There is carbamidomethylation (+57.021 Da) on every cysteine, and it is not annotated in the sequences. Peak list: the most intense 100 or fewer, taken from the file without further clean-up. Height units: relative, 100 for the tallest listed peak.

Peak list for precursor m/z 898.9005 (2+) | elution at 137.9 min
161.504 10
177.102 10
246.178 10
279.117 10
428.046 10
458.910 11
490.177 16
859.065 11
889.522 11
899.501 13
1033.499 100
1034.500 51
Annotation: 246.178 (y2 +VK); 1033.499 (y9); 490.177 (b5-NH3); 177.102 (a2); 279.117 (internal FM); 1034.500 (y9 13C)
Candidate: GFMGNEQPSQDQTMVK
Estimated confidence: 60%
Also possible: other (40%)
Neutral mass: 1795.786 Da

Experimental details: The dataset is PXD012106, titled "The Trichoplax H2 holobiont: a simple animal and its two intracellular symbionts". Sample source (organism): Trichoplax sp. H2. Recorded for this sample: material: whole animals. The enzyme used for digestion was trypsin. Fragmentation by HCD; spectra measured on Q Exactive.